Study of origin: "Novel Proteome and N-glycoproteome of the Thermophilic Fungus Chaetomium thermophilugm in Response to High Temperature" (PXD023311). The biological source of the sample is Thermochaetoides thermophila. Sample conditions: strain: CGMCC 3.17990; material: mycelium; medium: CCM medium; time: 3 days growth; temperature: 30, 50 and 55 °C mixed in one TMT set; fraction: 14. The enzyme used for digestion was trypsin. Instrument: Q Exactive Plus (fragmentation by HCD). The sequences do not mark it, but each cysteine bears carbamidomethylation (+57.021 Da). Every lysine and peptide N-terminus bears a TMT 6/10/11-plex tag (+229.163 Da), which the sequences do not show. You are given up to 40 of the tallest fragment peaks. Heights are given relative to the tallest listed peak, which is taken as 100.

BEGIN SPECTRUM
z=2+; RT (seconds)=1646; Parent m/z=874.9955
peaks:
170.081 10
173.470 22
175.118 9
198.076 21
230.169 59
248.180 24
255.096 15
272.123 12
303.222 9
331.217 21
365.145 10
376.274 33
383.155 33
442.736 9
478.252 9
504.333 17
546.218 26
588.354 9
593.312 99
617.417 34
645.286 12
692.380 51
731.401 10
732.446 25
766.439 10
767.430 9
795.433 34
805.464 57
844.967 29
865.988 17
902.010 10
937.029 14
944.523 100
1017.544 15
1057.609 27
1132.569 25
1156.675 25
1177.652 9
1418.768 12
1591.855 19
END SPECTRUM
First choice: TFDVLPDDIQK - 99%
Chemical formula: C74[13C]8H131N15[15N]2O24
Precursor error: +0.1 ppm
Matched intensity: 63%
Bond coverage: 8 of 10
Protein match: Methyltransferase-like protein (CTHT_0072220, G0SFV0)
Protein's organism: Chaetomium thermophilum
Observed mass: 1747.976 Da
Explained peaks:
y1: 376.27
y2: 504.33
y3: 617.42
y4: 732.45
y6: 944.52
y7: 1057.61
y8: 1156.68
y10: 1418.77
b1: 331.22
b3: 593.31
b4: 692.38
b5: 805.46
b7: 1017.54
b8: 1132.57
a1: 303.22
parent-H2O^2: 865.99
whole tag: 230.17